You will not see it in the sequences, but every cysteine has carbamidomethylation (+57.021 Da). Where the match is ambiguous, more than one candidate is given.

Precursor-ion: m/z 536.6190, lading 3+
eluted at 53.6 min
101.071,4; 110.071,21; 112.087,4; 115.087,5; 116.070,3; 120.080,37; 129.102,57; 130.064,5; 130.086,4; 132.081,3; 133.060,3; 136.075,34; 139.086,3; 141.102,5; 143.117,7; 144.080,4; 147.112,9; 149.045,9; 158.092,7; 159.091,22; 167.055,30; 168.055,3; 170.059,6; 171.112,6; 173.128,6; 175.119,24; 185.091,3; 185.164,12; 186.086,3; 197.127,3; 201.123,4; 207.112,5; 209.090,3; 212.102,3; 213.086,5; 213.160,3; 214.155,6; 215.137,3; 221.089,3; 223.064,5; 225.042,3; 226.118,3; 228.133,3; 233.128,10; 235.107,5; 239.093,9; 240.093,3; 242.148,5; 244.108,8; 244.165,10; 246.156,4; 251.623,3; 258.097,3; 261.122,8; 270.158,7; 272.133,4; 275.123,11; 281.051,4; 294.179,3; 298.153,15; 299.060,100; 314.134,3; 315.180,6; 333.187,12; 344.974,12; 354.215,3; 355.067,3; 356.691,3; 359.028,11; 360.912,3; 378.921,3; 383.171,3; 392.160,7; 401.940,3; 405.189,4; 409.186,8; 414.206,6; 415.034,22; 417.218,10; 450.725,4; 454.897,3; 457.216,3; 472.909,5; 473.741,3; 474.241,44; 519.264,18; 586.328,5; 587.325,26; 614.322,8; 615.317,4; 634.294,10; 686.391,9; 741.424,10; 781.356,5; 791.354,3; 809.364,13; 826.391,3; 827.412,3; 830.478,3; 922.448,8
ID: HHTQTFGIVIGGANR (0.99)
Mods: none; Molecular formula: C70H110N24O20; Monoisotopic mass: 1606.8328 Da; Precursor error: +1.5 ppm; Intensity explained: 27%; Source protein: ATP-dependent RNA helicase (DASC09_038590, A0AAV5QP51); Order taken from the database: T3-G7, G12-N14
Assigned peaks:
101.071  imm. Q
110.071  imm. H
112.087  imm. R-NH3
120.080  imm. F
158.092  y1-NH3
175.119  y1
186.086  GGA internal
228.133  IGG internal
244.108  b4-NH3(2+)
272.133  y2-NH3
275.123  b2
405.189  b7(2+)
417.218  y4
457.216  y5-NH3
474.241  y5
587.325  y6
686.391  y7
791.354  b7-H2O
809.364  b7
922.448  b8

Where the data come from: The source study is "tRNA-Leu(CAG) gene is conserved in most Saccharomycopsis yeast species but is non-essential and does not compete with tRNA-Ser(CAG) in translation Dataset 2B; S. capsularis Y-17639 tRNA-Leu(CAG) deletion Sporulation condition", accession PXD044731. This one is from Saccharomycopsis capsularis. The study asks whether the conserved tRNA-Leu(CAG) gene in Saccharomycopsis yeasts, which translate CUG as serine, contributes to translation, particularly during sporulation. This dataset covers a tRNA-Leu(CAG) deletion strain of S. capsularis grown under sporulation conditions, analysed by shotgun proteomics to check how CUG codons are translated. Recorded for this sample: strain: NRRL Y-17639; genotype: tRNA-Leu(CAG) deletion; material: cells; treatment: sporulation condition; medium: YM agar; time: 24 days at 25 °C. enzyme=trypsin. The fragmentation method was HCD, and the measurements were made on Q Exactive.